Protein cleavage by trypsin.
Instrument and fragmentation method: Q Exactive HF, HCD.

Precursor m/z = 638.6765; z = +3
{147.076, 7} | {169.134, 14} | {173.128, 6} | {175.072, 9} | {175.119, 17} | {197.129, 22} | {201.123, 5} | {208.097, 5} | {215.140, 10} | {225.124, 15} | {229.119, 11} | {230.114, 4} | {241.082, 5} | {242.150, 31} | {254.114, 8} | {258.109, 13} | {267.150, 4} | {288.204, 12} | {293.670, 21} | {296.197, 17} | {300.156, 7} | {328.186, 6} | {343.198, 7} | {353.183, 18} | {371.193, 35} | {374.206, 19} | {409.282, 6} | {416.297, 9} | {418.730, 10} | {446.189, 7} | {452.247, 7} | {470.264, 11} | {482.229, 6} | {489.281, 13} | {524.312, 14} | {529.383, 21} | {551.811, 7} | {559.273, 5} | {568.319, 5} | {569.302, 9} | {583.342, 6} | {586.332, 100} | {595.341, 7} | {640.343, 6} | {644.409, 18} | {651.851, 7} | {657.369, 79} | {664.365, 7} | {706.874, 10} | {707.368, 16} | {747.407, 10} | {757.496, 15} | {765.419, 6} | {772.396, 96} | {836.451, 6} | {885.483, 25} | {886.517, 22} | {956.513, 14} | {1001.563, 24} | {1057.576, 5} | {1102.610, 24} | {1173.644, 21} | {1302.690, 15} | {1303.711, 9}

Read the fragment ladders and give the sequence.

The precursor appears at m/z 638.6765 with charge 3+; its neutral mass is 1913.008 Da.

y ions, from the C-terminus, starting at water plus a proton (19.018):
y1 175.119: +156.101 = R
y2 288.204: +113.085 = L/I
y3 416.297: +128.093 = K
y4 529.383: +113.086 = L/I
y5 644.409: +115.026 = D
y6 757.496: +113.087 = L/I
y8 1001.563: +244.067 = a gap, perhaps D + E
y9 1102.610: +101.047 = T
y10 1173.644: +71.034 = A
y11 1302.690: +129.046 = E
Delta mass, final y ion to intact peptide (MH+): 611.32 = unidentified residues

The b series goes from the N-terminus, and its starting value is a proton (1.007):
b2 242.150: +241.143 = a gap, perhaps L/I + Q
b3 371.193: +129.043 = E

Between the cleavages of b 371.193 and y 1302.690, by the precursor mass: 241.14 = a gap, perhaps L/I + Q

That gives <gap 241.143>E<gap 241.14>EAT<gap 244.067>LDLKLR; these steps do not settle the rest. Leu and Ile weigh the same, so both are written L.

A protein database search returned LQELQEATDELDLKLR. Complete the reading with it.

LQ weighs 241.143, for the gap of 241.143.
LQ weighs 241.143, for the gap of 241.14.
DE weighs 244.070, for the gap of 244.067.
Whole peptide: calculated 1913.011 Da, measured 1913.008.

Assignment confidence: near certain, 99%
Annotated peaks: {"y1": 175.12, "b2-NH3": 225.12, "b2": 242.15, "y2": 288.20, "a3": 343.20, "b3-H2O": 353.18, "b3": 371.19, "y3": 416.30, "y4": 529.38, "y9^2": 551.81, "y5": 644.41, "y11^2": 651.85, "y12-H2O^2": 706.87, "y12-NH3^2": 707.37, "y6": 757.50, "y8": 1001.56, "y9": 1102.61, "y10": 1173.64, "y11": 1302.69}
Another precursor seems to contribute: SSPVVIDASTAIDAPSNLR [z=3] - b2 175.07, b5 470.26, y4 489.28, b6 583.34, y5 586.33, y6 657.37, y7 772.40, y8 885.48, y9 956.51